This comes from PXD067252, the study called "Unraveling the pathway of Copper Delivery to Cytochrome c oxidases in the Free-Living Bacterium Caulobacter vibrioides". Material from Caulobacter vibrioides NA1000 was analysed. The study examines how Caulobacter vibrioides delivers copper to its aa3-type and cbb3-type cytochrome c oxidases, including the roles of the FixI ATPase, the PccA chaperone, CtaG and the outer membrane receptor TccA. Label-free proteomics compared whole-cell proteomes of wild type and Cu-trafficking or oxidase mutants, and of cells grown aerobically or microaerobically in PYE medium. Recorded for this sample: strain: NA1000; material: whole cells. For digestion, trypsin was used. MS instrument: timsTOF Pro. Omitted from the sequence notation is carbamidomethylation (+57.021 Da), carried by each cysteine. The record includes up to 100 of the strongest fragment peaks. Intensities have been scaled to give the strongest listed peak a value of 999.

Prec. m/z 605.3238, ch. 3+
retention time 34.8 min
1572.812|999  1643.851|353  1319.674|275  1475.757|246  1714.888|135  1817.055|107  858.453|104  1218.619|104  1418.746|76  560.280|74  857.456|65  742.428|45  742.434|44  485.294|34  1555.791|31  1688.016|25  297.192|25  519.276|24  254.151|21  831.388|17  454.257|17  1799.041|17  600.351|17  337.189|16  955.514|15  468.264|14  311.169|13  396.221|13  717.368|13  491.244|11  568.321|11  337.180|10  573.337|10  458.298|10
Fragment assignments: 485.294 y4; 742.434 y7; 857.456 y8; 560.280 y10²⁺; 1218.619 y11; 1319.674 y12; 1418.746 y13; 1475.757 y14; 1572.812 y15; 1643.851 y16; 1714.888 y17; 396.221 b5; 468.264 y4-NH3; 1555.791 y15-NH3; 254.151 int PGV
Proposed sequence: VAAPGVTVFDDGSIPGRR
Reliability: 0.99
Modified residues: none
Error: +0.7 ppm
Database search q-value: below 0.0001
Protein: Zn-dependent protease TldD (CCNA_03522, A0A0H3CDI5)
Precursor neutral mass: 1812.950 Da